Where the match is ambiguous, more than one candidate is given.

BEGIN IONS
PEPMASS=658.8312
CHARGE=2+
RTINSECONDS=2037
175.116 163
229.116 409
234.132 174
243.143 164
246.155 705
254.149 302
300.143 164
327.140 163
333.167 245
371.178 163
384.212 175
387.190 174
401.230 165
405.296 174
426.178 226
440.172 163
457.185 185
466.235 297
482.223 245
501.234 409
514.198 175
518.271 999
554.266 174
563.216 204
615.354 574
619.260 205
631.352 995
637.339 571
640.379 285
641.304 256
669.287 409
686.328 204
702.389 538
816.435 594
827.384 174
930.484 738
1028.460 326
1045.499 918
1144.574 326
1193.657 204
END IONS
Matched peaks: 175.12 -> y(1), 518.27 -> y(5), 631.35 -> y(6), 702.39 -> y(7), 816.44 -> y(8), 930.48 -> y(9), 1045.50 -> y(10), 1144.57 -> y(11), 387.19 -> b(4), 501.23 -> b(5), 1028.46 -> y(10)-NH3, 254.15 -> b(3)-H2O, 669.29 -> b(7)-NH3
Peptide: ATVDNNALGQGTR
Confidence: 99%
Precursor mass error: -0.1 ppm
Cleavages seen: 8 of 12
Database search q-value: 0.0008
Order not fixed by the main ion series: A1-T2, G9-T12

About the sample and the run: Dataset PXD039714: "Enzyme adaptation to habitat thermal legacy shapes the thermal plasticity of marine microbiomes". The proteins had been digested by trypsin. The measurements were made on TripleTOF 5600.